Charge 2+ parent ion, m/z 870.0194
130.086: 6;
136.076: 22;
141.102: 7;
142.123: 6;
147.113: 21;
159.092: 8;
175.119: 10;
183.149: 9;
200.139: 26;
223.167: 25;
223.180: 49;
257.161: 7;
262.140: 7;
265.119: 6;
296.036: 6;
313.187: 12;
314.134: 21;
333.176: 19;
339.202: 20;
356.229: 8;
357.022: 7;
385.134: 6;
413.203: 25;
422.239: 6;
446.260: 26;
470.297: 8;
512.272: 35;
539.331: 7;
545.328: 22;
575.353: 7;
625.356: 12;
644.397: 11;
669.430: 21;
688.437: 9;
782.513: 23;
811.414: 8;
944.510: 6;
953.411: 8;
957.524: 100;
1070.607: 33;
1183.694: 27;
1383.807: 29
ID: AKGVSLLLPTDVVIADK (confident)
Modified residues: none
Monoisotopic mass: 1738.0240 Da
Explained intensity: 68%
Bond coverage: 12 of 16
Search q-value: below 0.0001
Source protein: Phosphoglycerate kinase (KK1_046180, A0A151QRU3)
Protein positions: 260-276
Taxon: Cajanus cajan
Neutral mass: 1738.024 Da
Matched peaks: 957.524 = y9 | 512.272 = int. PTDVV | 1070.607 = y10 | 1383.807 = y13 | 1183.694 = y11 | 200.139 = b2 | 446.260 = y4 | 413.203 = int. PTDV | 782.513 = b8 | 545.328 = y5 | 314.134 = int. PTD | 669.430 = b7 | 147.113 = y1 | 339.202 = b4-NH3 | 333.176 = y3 | 625.356 = int. PTDVVI | 644.397 = y6 | 356.229 = b4 | 257.161 = b3 | 262.140 = y2 | 130.086 = y1-NH3

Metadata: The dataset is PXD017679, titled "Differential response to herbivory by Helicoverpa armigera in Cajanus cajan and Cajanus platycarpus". Sample organism: Cajanus cajan. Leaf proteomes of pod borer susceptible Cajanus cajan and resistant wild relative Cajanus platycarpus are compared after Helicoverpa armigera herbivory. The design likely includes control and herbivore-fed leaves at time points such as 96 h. The protein sample was treated with trypsin for digestion. Instrument = Q Exactive HF.